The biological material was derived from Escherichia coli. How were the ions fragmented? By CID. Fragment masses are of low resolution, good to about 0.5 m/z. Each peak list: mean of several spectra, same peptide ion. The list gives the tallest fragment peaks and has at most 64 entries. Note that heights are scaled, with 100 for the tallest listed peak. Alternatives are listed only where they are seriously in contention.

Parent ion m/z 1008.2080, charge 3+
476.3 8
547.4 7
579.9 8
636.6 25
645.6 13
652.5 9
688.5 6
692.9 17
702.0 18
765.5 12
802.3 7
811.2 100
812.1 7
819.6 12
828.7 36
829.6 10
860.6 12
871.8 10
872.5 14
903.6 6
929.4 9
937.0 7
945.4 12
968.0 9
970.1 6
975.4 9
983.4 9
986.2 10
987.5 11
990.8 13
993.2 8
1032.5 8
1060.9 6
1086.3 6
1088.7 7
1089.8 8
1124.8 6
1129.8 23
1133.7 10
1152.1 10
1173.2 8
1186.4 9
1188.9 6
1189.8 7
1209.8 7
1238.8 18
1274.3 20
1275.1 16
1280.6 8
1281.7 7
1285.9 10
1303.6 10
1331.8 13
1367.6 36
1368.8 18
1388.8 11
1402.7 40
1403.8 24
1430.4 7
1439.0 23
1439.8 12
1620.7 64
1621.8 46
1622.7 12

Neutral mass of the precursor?
3021.602 Da, calculated as (m/z − 1.00728) × 3.

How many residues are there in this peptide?
A total of 29 residues.

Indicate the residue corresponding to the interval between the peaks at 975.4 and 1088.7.
The residue matching the gap of 113.3 is leucine or isoleucine (L/I), residue mass 113.1.

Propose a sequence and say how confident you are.
  GHSGVTILPLLSQVPGVSFTEQEVADLTK | 0.99

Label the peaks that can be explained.
476.3 [y4]; 547.4 [y5]; 652.5 [b13++ or b7]; 692.9 [b14-H2O++]; 702.0 [b14++]; 765.5 [b8]; 811.2 [y15++]; 819.6 [b17-H2O++]; 828.7 [b17++]; 860.6 [y16++]; 871.8 [b18++]; 903.6 [y8]; 945.4 [b19++]; 968.0 [y18++]; 975.4 [b10]; 1032.5 [y9]; 1060.9 [b21++]; 1088.7 [b11]; 1124.8 [b22++]; 1129.8 [y21++]; 1133.7 [y10]; 1186.4 [y22++]; 1188.9 [b23++]; 1238.8 [b24++]; 1274.3 [b25++]; 1280.6 [y11]; 1281.7 [y11 isotope]; 1303.6 [b13]; 1331.8 [b26++]; 1367.6 [y12]; 1402.7 [b14]; 1403.8 [b14 isotope]; 1439.0 [b28++]; 1620.7 [y15]; 1621.8 [y15 isotope]